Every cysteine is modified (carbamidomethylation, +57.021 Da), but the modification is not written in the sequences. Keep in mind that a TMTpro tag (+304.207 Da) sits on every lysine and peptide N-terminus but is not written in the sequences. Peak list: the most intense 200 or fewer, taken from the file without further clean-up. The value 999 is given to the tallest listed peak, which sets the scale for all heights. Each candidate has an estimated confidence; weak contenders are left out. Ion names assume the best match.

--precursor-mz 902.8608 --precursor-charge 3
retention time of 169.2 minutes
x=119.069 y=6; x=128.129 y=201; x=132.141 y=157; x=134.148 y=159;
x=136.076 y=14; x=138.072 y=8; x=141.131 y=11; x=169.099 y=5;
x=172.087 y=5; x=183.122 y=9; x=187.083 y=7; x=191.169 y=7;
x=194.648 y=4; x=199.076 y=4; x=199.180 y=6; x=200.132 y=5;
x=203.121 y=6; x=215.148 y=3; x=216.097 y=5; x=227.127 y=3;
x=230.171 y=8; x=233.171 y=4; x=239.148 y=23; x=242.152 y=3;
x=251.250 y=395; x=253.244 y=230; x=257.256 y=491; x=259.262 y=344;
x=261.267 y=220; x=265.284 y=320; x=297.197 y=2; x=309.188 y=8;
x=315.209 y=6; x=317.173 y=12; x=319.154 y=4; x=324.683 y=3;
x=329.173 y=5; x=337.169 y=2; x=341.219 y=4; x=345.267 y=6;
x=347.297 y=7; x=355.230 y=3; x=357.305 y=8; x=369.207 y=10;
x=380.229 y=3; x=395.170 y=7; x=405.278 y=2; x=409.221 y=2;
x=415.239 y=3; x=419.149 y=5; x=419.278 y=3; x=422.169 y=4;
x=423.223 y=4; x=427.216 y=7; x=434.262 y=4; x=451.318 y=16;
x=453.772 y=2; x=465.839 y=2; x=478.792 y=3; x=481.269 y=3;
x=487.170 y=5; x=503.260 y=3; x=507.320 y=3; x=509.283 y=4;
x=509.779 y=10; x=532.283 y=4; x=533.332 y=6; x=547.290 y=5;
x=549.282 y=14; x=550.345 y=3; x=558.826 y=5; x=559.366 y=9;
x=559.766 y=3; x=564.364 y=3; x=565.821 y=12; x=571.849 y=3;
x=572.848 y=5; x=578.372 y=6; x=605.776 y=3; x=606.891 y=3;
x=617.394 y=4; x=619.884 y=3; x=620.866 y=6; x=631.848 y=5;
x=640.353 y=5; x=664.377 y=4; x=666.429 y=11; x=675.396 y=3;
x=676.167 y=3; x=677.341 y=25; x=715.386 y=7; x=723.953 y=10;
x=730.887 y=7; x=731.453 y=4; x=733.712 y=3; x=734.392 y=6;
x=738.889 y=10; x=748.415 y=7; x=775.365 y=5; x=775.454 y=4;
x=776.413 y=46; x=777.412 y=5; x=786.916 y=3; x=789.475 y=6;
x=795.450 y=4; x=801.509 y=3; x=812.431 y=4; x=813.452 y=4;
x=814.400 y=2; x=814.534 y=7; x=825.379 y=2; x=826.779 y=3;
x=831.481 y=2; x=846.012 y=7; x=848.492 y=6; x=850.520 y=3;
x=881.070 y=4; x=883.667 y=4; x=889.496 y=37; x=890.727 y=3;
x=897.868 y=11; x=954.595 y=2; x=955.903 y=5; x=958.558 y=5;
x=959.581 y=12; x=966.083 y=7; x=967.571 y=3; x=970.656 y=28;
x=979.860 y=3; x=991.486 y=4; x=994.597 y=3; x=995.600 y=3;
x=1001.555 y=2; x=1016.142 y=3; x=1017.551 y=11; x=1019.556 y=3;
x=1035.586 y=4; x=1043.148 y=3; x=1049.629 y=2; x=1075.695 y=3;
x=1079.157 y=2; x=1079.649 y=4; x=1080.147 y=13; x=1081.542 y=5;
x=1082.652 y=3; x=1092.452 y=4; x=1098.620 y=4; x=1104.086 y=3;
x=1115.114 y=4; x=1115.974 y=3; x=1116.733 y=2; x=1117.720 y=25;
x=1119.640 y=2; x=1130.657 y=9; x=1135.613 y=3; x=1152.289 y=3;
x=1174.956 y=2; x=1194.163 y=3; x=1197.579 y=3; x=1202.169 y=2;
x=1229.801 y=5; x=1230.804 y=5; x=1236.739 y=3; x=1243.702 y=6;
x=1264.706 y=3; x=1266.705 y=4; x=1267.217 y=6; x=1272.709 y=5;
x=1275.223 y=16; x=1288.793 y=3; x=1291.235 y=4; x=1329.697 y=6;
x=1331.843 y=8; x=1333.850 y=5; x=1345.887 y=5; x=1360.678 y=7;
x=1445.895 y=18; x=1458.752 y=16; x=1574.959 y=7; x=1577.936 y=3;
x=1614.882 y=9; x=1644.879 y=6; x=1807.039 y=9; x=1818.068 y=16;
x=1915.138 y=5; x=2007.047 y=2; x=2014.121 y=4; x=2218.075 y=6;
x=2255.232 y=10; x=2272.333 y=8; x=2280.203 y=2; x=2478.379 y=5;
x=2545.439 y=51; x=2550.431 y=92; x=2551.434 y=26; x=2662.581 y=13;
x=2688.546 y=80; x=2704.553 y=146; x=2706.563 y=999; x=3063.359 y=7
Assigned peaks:
ion	m/z
tag reporter	128.129
tag reporter	132.141
tag reporter	134.148
y1	451.318
b2	549.282
y4++	559.366
y6++	666.429
b3	677.341
a4	748.415
b4	776.413
b4 M+1	777.412
b5	889.496
y11++	966.083
y3	970.656
b6	1017.551
y13++	1079.649
y4	1117.720
y5	1230.804
y6	1331.843
y7	1445.895
b10-H2O	1458.752
y10	1818.068
precursor	2706.563
Candidates:
#1 EDQVIQLMNTIFSKK (prob. 90%)
Error: -0.1 ppm; Explained intensity: 36%; Order not fixed by the main ion series: E1-D2, L7-M8, S13-K14

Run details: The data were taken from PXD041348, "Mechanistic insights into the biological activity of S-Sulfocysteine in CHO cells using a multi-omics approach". Source organism: Cricetulus griseus. The sample: run type: fraction series; strain: CHO-K1 GS; material: cells; extract: tryptic peptides, high pH reversed-phase fraction; fraction: fraction 4. Proteolysis was carried out with trypsin. Data were collected on timsTOF Pro.